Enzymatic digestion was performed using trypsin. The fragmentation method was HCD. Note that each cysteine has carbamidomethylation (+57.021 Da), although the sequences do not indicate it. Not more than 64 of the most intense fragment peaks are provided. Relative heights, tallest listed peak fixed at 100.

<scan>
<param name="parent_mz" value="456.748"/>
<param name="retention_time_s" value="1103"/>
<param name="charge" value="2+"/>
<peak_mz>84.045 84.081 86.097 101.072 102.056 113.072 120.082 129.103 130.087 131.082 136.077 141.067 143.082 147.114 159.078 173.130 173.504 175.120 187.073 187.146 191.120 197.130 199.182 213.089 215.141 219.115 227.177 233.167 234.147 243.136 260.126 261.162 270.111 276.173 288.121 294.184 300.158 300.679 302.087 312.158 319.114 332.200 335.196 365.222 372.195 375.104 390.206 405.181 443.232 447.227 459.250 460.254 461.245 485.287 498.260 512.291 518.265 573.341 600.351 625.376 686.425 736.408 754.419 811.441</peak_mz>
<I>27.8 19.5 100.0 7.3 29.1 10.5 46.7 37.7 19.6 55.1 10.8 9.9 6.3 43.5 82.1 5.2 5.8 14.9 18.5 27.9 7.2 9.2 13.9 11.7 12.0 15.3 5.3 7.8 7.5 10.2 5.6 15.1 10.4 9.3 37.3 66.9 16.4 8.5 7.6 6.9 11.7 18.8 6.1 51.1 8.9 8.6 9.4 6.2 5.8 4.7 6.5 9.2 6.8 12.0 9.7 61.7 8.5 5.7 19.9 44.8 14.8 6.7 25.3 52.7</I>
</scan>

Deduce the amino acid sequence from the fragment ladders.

Precursor m/z 456.748 at 2+ works out to 911.481 Da neutral mass.

We read the y series from the C-terminus, starting from water plus a proton (19.018):
y1 147.114: +128.096 = K
y2 294.184: +147.070 = F
y3 365.222: +71.038 = A
y4 512.291: +147.069 = F
y5 625.376: +113.085 = L/I
y6 754.419: +129.043 = E
y7 811.441: +57.022 = G
The gap from the last y ion to the whole peptide (MH+) is 101.05, which corresponds to T

b ladder as read from the N-terminus, with a proton (1.007) as the base:
b2 159.078: +158.071 = a gap that could be A + S, or G + T
b3 288.121: +129.043 = E

The peptide TGEIFAFK is the match, with a theoretical mass of 911.475 Da. The masses do not tell L from I, so that choice is not read from the ladders.

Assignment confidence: 0.99
Peak identities: E-H2O immonium at 84.045; K-NH3 immonium at 84.081; L/I immonium at 86.097; E immonium at 102.056; F immonium at 120.082; y1-H2O at 129.103; y1-NH3 at 130.087; a2 at 131.082; b2-H2O at 141.067; y1 at 147.114; b2 at 159.078; internal-GE at 187.073; internal-FA-CO at 191.120; internal-EI-CO at 215.141; internal-FA at 219.115; internal-IF-CO at 233.167; internal-EI at 243.136; a3 at 260.126; internal-IF at 261.162; b3-H2O at 270.111; y2-H2O at 276.173; b3 at 288.121; y2 at 294.184; internal-GEI at 300.158; internal-IFA at 332.200; y3 at 365.222; internal-EIF-H2O at 372.195; internal-EIF at 390.206; internal-GEIF at 447.227; internal-EIFA at 461.245; y4 at 512.291; y5 at 625.376; y6-H2O at 736.408; y6 at 754.419; y7 at 811.441